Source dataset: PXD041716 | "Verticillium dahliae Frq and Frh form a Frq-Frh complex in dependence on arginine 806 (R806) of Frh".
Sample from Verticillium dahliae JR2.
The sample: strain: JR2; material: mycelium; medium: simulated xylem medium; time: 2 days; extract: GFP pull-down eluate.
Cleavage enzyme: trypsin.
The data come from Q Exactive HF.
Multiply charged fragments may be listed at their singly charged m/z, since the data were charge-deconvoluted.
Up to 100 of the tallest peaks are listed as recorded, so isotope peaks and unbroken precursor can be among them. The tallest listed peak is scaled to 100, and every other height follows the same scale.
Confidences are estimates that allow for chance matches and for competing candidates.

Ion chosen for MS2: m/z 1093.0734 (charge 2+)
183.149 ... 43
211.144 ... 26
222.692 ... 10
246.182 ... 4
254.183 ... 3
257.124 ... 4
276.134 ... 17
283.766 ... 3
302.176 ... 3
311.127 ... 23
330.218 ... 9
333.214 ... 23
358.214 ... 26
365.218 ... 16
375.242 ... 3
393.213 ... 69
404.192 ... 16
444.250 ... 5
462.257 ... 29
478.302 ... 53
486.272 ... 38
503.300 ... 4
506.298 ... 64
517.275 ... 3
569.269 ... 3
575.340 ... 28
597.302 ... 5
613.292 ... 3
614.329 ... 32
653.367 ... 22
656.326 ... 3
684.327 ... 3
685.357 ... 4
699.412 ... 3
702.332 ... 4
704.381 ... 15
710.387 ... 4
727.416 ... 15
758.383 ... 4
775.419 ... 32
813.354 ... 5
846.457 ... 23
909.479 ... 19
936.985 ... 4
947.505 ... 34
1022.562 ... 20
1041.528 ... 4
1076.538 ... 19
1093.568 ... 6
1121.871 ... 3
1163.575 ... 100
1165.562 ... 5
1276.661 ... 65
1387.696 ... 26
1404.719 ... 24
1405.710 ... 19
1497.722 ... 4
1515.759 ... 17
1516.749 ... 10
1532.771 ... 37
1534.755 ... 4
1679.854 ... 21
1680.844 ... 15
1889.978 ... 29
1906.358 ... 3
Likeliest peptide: (-17.03)-QIAPLFQQLSETAAEIESVK
Match confidence: 99%
Modified residues: cyclisation to pyroglutamate on the N-terminus; Theoretical neutral mass: 2184.1314 Da; Precursor error: +0.4 ppm; Bond coverage: 16 of 19; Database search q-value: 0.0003
Matched peaks:
int(PL-CO)	183.149
int(PL)	211.144
y2	246.182
int(QQ)	257.124
int(FQ)	276.134
y3	333.214
int(PLF)	358.214
a4	365.218
b4	393.213
int(FQQ)	404.192
y4-H2O	444.250
y4	462.257
a5	478.302
int(PLFQ)	486.272
b5	506.298
int(LFQQ)	517.275
y5	575.340
int(PLFQQ)	614.329
b6	653.367
y6	704.381
int(PLFQQL)	727.416
y7-NH3	758.383
y7	775.419
y8	846.457
b8	909.479
y17-NH3^2	936.985
y9	947.505
b9	1022.562
y10	1076.538
y11	1163.575
y12	1276.661
y13-NH3	1387.696
y13	1404.719
y13 M+1	1405.710
y14-NH3	1515.759
y14	1532.771
y15	1679.854
y15 M+1	1680.844
y17	1889.978